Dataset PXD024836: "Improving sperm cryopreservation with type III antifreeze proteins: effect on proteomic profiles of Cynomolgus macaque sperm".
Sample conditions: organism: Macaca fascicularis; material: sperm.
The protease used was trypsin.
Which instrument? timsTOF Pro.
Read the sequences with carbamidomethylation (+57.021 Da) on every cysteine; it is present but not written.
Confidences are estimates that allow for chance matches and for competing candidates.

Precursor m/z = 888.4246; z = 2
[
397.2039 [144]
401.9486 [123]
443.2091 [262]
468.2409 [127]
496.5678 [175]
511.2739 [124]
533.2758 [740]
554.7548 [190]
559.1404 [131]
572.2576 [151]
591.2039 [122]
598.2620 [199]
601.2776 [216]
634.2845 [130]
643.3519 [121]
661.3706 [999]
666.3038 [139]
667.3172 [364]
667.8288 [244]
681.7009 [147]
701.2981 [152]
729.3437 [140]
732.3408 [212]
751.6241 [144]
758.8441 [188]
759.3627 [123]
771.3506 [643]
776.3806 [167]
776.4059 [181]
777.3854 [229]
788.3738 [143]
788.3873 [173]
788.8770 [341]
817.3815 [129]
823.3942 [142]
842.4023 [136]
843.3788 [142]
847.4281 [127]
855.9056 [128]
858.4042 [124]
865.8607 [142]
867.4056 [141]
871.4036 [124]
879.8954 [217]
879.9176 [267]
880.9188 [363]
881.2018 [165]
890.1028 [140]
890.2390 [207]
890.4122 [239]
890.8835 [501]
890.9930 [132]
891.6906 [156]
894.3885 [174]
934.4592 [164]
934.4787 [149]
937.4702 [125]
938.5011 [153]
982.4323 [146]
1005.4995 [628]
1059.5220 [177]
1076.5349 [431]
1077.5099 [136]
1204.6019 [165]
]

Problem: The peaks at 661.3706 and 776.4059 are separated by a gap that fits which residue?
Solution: The match is aspartate (D): gap 115.0353, residue mass 115.0269.

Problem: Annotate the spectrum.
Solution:
533.28	y4
661.37	y5 +K
776.41	y6 +D
847.43	y7 +A
934.48	y8 +S
1005.50	y9 +A
1076.53	y10 +A
1204.60	y11 +Q
667.32	y12^2 +E
788.39	y14^2 +LE
443.21	b4
572.26	b5 +E
771.35	b7 +QA
842.40	b8 +A
759.36	y6-17
1059.52	y10-17
982.43	b10-18
879.92	precursor-17^2

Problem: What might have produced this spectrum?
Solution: AELEEQAASADKPNFR (confident, 99%)

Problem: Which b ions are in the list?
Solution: b4, b5, b7 and b8.